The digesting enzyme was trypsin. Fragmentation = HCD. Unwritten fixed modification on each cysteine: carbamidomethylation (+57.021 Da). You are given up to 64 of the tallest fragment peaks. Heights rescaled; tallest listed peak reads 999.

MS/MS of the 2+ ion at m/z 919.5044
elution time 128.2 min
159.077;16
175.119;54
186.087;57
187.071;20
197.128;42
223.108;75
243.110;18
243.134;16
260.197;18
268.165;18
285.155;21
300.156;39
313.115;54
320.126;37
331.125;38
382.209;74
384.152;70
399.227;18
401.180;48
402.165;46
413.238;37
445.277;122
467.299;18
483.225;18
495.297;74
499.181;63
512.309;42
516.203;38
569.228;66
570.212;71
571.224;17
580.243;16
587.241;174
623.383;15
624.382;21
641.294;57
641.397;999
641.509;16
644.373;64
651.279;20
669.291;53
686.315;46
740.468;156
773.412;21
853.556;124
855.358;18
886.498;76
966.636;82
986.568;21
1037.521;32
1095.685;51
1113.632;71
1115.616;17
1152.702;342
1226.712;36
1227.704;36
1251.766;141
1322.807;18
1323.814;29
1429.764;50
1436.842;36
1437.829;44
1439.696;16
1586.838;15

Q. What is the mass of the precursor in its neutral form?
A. 1836.994 Da, the result of (m/z minus 1.00728) times 2.

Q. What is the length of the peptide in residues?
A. Residue count: 19.

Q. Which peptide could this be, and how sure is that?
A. DASGANAVGEILVPVGQLK
ID confidence: confident, 99%

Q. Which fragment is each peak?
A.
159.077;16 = a2
175.119;54 = unassigned
186.087;57 = int(AN)
187.071;20 = b2
197.128;42 = int(VP)
223.108;75 = unassigned
243.110;18 = int(GAN)
243.134;16 = int(EI)
260.197;18 = y2
268.165;18 = unassigned
285.155;21 = int(NAV)
300.156;39 = int(GEI)
313.115;54 = b4-H2O
320.126;37 = unassigned
331.125;38 = b4
382.209;74 = int(PVGQ)
384.152;70 = b5-H2O
399.227;18 = int(VGEI)
401.180;48 = unassigned
402.165;46 = b5
413.238;37 = int(GEIL)
445.277;122 = y4
467.299;18 = unassigned
483.225;18 = unassigned
495.297;74 = int(PVGQL)
499.181;63 = b6-NH3
512.309;42 = unassigned
516.203;38 = b6
569.228;66 = b7-H2O
570.212;71 = b7-NH3
571.224;17 = unassigned
580.243;16 = unassigned
587.241;174 = b7
623.383;15 = unassigned
624.382;21 = y6-NH3
641.294;57 = unassigned
641.397;999 = y6
641.509;16 = unassigned
644.373;64 = unassigned
651.279;20 = unassigned
669.291;53 = b8-NH3
686.315;46 = b8
740.468;156 = y7
773.412;21 = unassigned
853.556;124 = y8
855.358;18 = b10-NH3
886.498;76 = unassigned
966.636;82 = y9
986.568;21 = unassigned
1037.521;32 = unassigned
1095.685;51 = y10
1113.632;71 = unassigned
1115.616;17 = unassigned
1152.702;342 = y11
1226.712;36 = unassigned
1227.704;36 = unassigned
1251.766;141 = y12
1322.807;18 = y13
1323.814;29 = y13 13C
1429.764;50 = unassigned
1436.842;36 = y14
1437.829;44 = unassigned
1439.696;16 = unassigned
1586.838;15 = unassigned

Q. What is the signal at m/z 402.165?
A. Ion: b5. m/z: 402.165. Corresponds to the first 5 residues (DASGA), charge 1+.

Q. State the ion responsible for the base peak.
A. The peak at m/z 641.397 comes from y6, that is, the last 6 residues (PVGQLK), charge 1+.